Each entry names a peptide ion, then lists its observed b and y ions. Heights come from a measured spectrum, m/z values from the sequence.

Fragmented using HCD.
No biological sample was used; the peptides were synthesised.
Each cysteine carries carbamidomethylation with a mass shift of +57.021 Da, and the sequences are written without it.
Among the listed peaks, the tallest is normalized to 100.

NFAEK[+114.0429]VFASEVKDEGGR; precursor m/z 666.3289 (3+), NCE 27
262.119 22 b2
289.162 3 y3
331.167 2 y6²⁺
333.156 12 b3
380.701 5 y7²⁺
418.204 7 y4
445.222 1 y8²⁺
462.198 2 b4
488.738 6 y9²⁺
524.257 8 y10²⁺
533.231 9 y5
597.791 18 y11²⁺
647.325 29 y12²⁺
661.326 14 y6
704.336 2 b5
760.395 6 y7
768.394 25 y13²⁺
803.405 2 b6
832.916 36 y14²⁺
868.434 100 y15²⁺
889.437 3 y8
941.968 4 y16²⁺
950.473 1 b7
976.469 7 y9
1021.510 1 b8
1047.506 6 y10
1194.575 9 y11
1293.643 5 y12

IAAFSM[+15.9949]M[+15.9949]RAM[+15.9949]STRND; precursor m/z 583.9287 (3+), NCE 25
185.128 36 b2
256.166 14 b3
403.234 2 b4
483.725 1 y8²⁺
557.242 4 y9²⁺
630.760 7 y10²⁺
674.276 44 y11²⁺
739.304 1 y6
747.810 42 y12²⁺
783.329 100 y13²⁺
784.337 21 b7
810.341 1 y7
818.847 48 y14²⁺

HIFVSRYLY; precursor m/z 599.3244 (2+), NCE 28
182.081 4 y1
251.150 43 b2
370.714 1 b6²⁺
398.219 4 b3
452.245 3 b7²⁺
497.287 2 b4
508.787 8 b8²⁺
614.330 1 y4
701.362 6 y5
800.430 11 y6
947.499 100 y7
1016.568 2 b8
1060.583 23 y8

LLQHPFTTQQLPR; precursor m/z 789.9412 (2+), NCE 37
175.119 7 y1
227.175 8 b2
272.172 12 y2
355.234 6 b3
385.256 3 y3
492.293 4 b4
513.314 2 y4
544.298 3 y9²⁺
612.828 3 y10²⁺
641.373 2 y5
742.421 5 y6
843.468 12 y7
990.537 12 y8
1087.589 100 y9
1194.627 1 b10
1224.648 11 y10
1352.707 3 y11

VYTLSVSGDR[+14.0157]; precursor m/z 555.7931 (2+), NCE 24
189.135 4 y1
263.139 51 b2
304.162 1 y2
361.183 14 y3
364.187 36 b3
374.203 1 y7²⁺
424.727 10 y8²⁺
448.215 43 y4
477.271 5 b4
506.259 8 y9²⁺
547.283 61 y5
564.303 4 b5
634.315 94 y6
663.371 2 b6
747.400 37 y7
848.447 100 y8
1011.511 7 y9